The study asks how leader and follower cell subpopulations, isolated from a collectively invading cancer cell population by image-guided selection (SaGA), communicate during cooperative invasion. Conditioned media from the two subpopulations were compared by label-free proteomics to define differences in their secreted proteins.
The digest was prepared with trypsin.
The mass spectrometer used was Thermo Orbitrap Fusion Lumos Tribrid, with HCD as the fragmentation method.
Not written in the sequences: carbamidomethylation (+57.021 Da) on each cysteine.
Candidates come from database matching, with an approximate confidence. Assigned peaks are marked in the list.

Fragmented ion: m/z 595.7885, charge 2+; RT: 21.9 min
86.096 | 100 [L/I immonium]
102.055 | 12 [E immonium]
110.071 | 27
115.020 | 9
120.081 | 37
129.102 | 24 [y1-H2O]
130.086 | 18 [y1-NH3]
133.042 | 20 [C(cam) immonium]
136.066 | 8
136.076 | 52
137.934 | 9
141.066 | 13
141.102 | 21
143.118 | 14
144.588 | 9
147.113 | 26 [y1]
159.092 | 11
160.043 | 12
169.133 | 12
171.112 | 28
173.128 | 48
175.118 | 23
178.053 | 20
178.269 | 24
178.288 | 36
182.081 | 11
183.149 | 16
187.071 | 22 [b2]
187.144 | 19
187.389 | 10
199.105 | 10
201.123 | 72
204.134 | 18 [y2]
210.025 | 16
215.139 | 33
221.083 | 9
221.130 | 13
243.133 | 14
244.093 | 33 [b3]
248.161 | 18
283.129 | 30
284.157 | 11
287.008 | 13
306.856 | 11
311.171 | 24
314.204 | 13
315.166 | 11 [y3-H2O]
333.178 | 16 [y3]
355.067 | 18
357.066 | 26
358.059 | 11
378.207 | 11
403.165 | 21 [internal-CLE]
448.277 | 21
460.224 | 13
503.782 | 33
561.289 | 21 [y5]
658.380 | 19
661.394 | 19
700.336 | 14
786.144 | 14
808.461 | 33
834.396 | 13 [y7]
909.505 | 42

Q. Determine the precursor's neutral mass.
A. Using (m/z − 1.00728) × 2, the mass is 1189.562 Da.

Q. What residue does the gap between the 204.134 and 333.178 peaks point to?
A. A difference of 129.044 is observed; it matches glutamate (E), residue mass 129.043.

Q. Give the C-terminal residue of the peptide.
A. K = lysine.

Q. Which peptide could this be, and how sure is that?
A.
  ADGLCLEVEGK (0.99)